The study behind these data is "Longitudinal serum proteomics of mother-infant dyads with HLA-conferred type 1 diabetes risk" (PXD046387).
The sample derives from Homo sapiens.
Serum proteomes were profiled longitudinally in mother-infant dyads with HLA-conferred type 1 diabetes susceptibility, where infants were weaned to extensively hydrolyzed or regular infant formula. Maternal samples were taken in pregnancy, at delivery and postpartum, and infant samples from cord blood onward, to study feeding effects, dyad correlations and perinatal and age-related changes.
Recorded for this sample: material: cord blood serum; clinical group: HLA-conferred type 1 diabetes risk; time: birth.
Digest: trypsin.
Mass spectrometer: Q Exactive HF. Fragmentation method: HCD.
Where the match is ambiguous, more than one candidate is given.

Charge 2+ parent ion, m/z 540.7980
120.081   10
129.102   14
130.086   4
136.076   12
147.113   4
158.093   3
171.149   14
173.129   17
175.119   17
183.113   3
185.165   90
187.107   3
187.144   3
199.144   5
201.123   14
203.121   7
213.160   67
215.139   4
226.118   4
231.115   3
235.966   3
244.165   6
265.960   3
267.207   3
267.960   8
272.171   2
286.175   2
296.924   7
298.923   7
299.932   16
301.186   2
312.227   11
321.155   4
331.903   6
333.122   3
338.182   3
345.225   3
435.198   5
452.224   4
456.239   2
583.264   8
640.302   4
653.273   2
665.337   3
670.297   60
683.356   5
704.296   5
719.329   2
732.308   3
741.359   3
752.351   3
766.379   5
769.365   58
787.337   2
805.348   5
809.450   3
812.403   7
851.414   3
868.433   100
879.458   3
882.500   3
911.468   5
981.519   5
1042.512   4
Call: VIVVSMNYR
Match confidence: 99%
Alternative assignments: nothing close
Mods: none; Theoretical neutral mass: 1079.5798 Da; Explained intensity: 69%; Bond coverage: 8 of 8; Source protein: Cholinesterase (BCHE, P06276); Protein's organism: Homo sapiens; Neutral mass: 1079.581 Da; Stretches of unproven order: none
Fragment assignments: 136.076: Y immonium, 158.093: y1-17, 171.149: int. VV-28, 175.119: y1, 185.165: a2, 187.107: int. VS, 199.144: int. VV, 213.160: b2, 286.175: int. VVS, 312.227: b3, 321.155: y2-17, 333.122: int. SMN, 338.182: y2, 435.198: y3-17, 452.224: y3, 583.264: y4, 653.273: y5-17, 670.297: y5, 769.365: y6, 851.414: y7-17, 868.433: y7, 981.519: y8
Further peaks fit a co-eluting peptide: M[+15.9949]RPSTDTITVMVENSHGLR, charge 4, m/z 540.77; its peaks: 345.225: y3, 683.356: y6, 805.348: b7, 812.403: y7, 911.468: y8, 1042.512: y9